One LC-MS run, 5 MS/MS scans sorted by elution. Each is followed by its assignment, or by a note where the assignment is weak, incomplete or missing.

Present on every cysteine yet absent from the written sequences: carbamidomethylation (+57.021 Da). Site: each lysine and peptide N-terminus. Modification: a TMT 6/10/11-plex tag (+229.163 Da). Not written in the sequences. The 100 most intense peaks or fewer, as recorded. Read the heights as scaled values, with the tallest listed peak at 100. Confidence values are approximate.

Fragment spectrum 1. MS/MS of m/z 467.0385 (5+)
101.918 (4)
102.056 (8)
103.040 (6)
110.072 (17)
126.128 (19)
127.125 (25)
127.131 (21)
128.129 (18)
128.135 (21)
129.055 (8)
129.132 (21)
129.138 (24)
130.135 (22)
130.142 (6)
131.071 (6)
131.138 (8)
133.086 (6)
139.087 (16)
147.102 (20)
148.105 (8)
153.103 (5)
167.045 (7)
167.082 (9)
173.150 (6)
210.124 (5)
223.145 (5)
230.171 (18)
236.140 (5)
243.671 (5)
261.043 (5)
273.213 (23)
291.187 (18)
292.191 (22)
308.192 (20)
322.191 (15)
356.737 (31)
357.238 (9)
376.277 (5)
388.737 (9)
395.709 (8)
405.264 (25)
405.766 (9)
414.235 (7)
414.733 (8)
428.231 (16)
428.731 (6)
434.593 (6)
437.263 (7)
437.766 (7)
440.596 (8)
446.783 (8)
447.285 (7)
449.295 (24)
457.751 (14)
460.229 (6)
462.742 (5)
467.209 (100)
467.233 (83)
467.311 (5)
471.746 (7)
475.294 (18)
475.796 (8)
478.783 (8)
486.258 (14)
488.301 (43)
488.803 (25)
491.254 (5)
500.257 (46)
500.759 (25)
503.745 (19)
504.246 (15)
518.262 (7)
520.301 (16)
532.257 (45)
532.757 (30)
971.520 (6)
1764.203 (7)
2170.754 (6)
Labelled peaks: y4 2+ at 388.74; y5 2+ at 437.26; b3 2+ at 322.19; b4 2+ at 395.71; b5 2+ at 460.23; b6 2+ at 503.75; b7 2+ at 532.26; y4-CH4SO 2+ at 356.74; y5-CH4SO 2+ at 405.26; y6-H3PO4 2+ at 478.78; immonium E at 102.06; tag ion at 230.17; reporter at 126.13; reporter at 127.13; reporter at 127.13; reporter at 128.13; reporter at 128.14; reporter at 129.13; reporter at 129.14; reporter at 130.14; reporter at 130.14; reporter at 131.14; y4-CH4SO 2+ 13C at 357.24; y5-CH4SO 2+ 13C at 405.77; y5 2+ 13C at 437.77; b6 2+ 13C at 504.25; b7 2+ 13C at 532.76
Match: RQEM[Oxidation]ESGITT[Phospho]PPKM[Oxidation]R, probability 95%
Modifications: oxidation on M4, phosphorylation on T10 and oxidation on M14; Precursor neutral mass: 2330.156 Da

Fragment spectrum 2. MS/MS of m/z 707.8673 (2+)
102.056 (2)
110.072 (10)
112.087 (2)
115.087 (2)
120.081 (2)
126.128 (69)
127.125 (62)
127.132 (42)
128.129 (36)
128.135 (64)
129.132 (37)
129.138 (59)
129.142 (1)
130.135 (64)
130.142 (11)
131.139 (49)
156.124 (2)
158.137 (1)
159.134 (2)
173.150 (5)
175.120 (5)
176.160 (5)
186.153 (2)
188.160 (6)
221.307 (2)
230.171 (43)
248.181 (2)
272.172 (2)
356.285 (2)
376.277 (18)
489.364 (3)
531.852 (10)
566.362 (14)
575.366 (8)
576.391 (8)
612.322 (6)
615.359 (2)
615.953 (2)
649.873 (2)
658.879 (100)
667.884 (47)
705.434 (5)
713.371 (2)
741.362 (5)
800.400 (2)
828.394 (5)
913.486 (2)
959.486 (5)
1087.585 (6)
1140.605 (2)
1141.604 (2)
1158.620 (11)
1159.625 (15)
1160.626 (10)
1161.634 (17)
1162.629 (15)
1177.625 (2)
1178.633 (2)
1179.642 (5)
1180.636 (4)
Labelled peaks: y1 at 376.28; y2 at 489.36; y3 at 576.39; y4 at 705.43; b4-H3PO4 at 612.32; b5-H3PO4 at 741.36; b6-H3PO4 at 828.39; precursor-H3PO4 2+ at 658.88; immonium E at 102.06; tag ion at 230.17; reporter at 126.13; reporter at 127.13; reporter at 127.13; reporter at 128.13; reporter at 128.14; reporter at 129.13; reporter at 129.14; reporter at 129.14; reporter at 130.14; reporter at 130.14; reporter at 131.14
Match: SS[Phospho]PEESLK, probability 65%; alternatively S[Phospho]SPEESLK, probability 35%
The doubt is over which residue is modified.
Precursor neutral mass: 1413.720 Da

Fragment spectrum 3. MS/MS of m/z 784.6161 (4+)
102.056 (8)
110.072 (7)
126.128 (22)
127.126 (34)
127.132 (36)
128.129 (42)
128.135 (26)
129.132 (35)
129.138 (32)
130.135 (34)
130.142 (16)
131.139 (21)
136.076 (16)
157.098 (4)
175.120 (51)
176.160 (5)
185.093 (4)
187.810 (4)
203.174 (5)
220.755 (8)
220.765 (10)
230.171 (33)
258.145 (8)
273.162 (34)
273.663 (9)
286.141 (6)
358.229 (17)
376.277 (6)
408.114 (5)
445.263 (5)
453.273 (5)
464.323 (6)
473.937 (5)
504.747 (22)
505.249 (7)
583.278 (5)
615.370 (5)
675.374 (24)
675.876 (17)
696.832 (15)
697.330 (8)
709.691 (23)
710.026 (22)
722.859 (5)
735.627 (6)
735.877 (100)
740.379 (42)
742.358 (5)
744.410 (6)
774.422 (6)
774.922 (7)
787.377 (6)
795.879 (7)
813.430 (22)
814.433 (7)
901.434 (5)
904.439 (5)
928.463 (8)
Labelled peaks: y1 at 175.12; y4 2+ at 273.16; y8 2+ at 504.75; y12 2+ at 696.83; y14 2+ at 795.88; y19 3+ at 742.36; b1 at 358.23; b2 at 445.26; b4 at 615.37; b5 at 744.41; y14-NH3 2+ at 787.38; b6-H3PO4 at 813.43; int. SLG at 258.15; int. TPS at 286.14; int. PTPSAE at 583.28; immonium E at 102.06; immonium Y at 136.08; tag ion at 230.17; reporter at 126.13; reporter at 127.13; reporter at 127.13; reporter at 128.13; reporter at 128.14; reporter at 129.13; reporter at 129.14; reporter at 130.14; reporter at 130.14; reporter at 131.14; y4 2+ 13C at 273.66; y8 2+ 13C at 505.25; y12 2+ 13C at 697.33; b6-H3PO4 13C at 814.43
Match: QSLGES[Phospho]PRTLS[Phospho]PTPSAEGYQDVRDR, probability 60%; alternatively QSLGES[Phospho]PRT[Phospho]LSPTPSAEGYQDVRDR, probability 10%; alternatively QSLGES[Phospho]PRTLSPT[Phospho]PSAEGYQDVRDR, probability 10%; alternatively something else, probability 20%
The doubt is over which residue is modified.
Precursor neutral mass: 3134.435 Da

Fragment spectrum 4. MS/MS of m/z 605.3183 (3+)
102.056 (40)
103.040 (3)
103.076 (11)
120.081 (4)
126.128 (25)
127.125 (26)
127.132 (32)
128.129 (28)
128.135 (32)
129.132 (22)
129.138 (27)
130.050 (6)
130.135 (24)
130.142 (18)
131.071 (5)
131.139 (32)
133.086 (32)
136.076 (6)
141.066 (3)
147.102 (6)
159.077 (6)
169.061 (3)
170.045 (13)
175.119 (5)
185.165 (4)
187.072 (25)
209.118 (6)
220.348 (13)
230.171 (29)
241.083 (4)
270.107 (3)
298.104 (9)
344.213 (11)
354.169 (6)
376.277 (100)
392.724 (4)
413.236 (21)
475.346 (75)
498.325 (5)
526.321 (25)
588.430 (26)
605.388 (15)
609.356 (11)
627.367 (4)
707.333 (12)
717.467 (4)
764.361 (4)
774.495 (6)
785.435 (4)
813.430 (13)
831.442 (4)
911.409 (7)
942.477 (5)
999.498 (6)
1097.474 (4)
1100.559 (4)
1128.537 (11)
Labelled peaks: y1 at 376.28; y2 at 475.35; y3 at 588.43; y4 at 717.47; y5 at 774.50; b1 at 344.21; b6 at 911.41; b8 at 1097.47; b2-H3PO4 at 413.24; b3-H3PO4 at 526.32; b4-H3PO4 at 627.37; b4-H2O at 707.33; b5-H2O at 764.36; b6-H3PO4 at 813.43; b7-H3PO4 at 942.48; b8-H3PO4 at 999.50; b9-H3PO4 at 1128.54; int. TG-H2O at 141.07; int. TG at 159.08; int. GE-H2O at 169.06; int. GE at 187.07; immonium E at 102.06; tag ion at 230.17; reporter at 126.13; reporter at 127.13; reporter at 127.13; reporter at 128.13; reporter at 128.14; reporter at 129.13; reporter at 129.14; reporter at 130.14; reporter at 130.14; reporter at 131.14
Match: NS[Phospho]LTGEEGELVK, probability 99%
Modifications: phosphorylation on S2; Precursor neutral mass: 1812.933 Da

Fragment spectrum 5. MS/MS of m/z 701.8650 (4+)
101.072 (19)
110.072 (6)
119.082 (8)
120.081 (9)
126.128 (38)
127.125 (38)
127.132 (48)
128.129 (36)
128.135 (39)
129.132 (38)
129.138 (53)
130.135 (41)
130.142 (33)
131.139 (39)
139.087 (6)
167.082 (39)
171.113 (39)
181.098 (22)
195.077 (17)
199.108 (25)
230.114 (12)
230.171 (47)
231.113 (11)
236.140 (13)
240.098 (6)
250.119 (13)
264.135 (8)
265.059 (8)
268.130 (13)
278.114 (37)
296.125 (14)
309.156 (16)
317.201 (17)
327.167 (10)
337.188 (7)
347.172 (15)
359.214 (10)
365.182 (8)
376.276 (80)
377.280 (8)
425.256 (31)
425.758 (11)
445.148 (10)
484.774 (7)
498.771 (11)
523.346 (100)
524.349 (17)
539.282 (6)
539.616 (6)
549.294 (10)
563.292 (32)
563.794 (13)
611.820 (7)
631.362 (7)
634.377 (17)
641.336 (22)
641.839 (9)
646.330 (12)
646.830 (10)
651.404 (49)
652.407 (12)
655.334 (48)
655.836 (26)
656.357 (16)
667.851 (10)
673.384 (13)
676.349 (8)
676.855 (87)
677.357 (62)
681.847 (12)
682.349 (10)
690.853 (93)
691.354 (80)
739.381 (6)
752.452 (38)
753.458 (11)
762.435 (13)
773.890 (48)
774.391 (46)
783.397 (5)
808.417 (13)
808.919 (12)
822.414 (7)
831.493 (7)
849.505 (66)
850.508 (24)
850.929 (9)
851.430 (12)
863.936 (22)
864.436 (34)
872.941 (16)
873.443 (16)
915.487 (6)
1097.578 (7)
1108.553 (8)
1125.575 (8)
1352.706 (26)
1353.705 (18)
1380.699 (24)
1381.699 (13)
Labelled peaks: y1 at 376.28; y2 at 523.35; y3 at 651.40; y4 at 752.45; y5 at 849.51; y5 2+ at 425.26; b1 at 359.21; b4 at 673.38; b7 2+ at 498.77; b8 at 1125.58; b8 2+ at 563.29; b9 2+ at 611.82; b10 2+ at 655.33; b11 at 1380.70; b11 2+ at 690.85; b12 2+ at 739.38; y3-NH3 at 634.38; y5-H2O at 831.49; y12-NH3 2+ at 783.40; b4-NH3 at 656.36; b8-NH3 at 1108.55; b10-H2O 2+ at 646.33; b11-H2O 2+ at 681.85; b13-H3PO4 2+ at 773.89; b14-H3PO4 2+ at 822.41; b15-H3PO4 2+ at 872.94; a8 at 1097.58; a11 at 1352.71; int. PT-CO at 171.11; int. PT-H2O at 181.10; int. PT at 199.11; int. TQ at 230.11; int. PS[Phospho] at 265.06; int. PTQ-H2O at 309.16; int. PTQ at 327.17; immonium Q at 101.07; immonium F at 120.08; tag ion at 230.17; reporter at 126.13; reporter at 127.13; reporter at 127.13; reporter at 128.13; reporter at 128.14; reporter at 129.13; reporter at 129.14; reporter at 130.14; reporter at 130.14; reporter at 131.14; y1 13C at 377.28; y5 2+ 13C at 425.76; y2 13C at 524.35; b8 2+ 13C at 563.79; b10-H2O 2+ 13C at 646.83; y3 13C at 652.41; b10 2+ 13C at 655.84; b11-H2O 2+ 13C at 682.35; b11 2+ 13C at 691.35; y4 13C at 753.46; b13-H3PO4 2+ 13C at 774.39; y5 13C at 850.51; b15-H3PO4 2+ 13C at 873.44; a11 13C at 1353.71; b11 13C at 1381.70
Match: EASRPPEEPSAPS[Phospho]PTLPTQFK, probability 98%
Modifications: phosphorylation on S13; Precursor neutral mass: 2803.431 Da

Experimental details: Source organism: Mus musculus. Sample details: method: TMT labelled, phosphopeptide enrichment, LC-MS/MS. Protease used: trypsin. Note that fragmentation was by HCD.